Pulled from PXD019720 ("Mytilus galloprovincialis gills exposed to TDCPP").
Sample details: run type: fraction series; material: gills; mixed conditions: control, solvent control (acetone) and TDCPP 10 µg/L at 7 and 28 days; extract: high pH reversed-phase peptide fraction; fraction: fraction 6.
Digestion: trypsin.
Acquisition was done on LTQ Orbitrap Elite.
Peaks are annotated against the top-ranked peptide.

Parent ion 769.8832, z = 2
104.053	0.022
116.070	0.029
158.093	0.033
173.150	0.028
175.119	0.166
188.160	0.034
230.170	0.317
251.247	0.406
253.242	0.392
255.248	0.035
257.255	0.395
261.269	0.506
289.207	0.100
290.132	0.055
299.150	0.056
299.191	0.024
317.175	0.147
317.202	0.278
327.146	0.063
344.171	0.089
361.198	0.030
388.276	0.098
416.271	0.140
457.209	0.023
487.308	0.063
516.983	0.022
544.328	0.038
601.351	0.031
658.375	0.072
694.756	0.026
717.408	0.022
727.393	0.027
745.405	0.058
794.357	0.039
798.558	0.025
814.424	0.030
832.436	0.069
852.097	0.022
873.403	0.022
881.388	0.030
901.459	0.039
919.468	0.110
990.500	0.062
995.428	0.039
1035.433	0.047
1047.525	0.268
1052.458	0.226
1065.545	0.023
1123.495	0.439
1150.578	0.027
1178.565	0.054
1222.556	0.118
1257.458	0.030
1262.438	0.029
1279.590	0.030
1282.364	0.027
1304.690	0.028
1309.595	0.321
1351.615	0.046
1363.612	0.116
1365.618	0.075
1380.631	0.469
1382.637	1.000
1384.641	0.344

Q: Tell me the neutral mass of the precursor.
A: 1537.752 Da, obtained as 2 × (m/z − 1.00728).

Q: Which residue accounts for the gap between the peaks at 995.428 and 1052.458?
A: With a residue mass of 57.021, glycine (G) matches the gap of 57.030.

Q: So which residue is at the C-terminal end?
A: Arginine, written R.

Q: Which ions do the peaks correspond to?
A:
- y1 +R, 175.119
- y2 +W, 361.198
- y7, 794.357
- y8 +S, 881.388
- y10 +GG, 995.428
- y11 +G, 1052.458
- y12 +A, 1123.495
- y13 +V, 1222.556
- b1 +[TMT6plex]-S, 317.202
- b2 +V, 416.271
- b3 +A, 487.308
- b4 +G, 544.328
- b5 +G, 601.351
- b6 +G, 658.375
- b7 +S, 745.405
- b8 +S, 832.436
- b9 +S, 919.468
- b10 +A, 990.500
- b11 +G, 1047.525
- b12 +M, 1178.565
- y1-NH3, 158.093
- y2-NH3, 344.171
- y11-NH3, 1035.433
- b7-H2O, 727.393
- b8-H2O, 814.424
- b9-H2O, 901.459
- a1, 289.207
- a2, 388.276
- a7, 717.408
- a12, 1150.578
- Imm-M, 104.053
- tag ion, 230.170

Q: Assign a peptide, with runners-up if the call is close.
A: [TMT6plex]-SVAGGGSSSAGMWR (near certain)

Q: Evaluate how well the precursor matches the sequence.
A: Error +0.5 ppm vs. calculated m/z 769.8828.

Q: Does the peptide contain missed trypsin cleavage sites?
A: None present.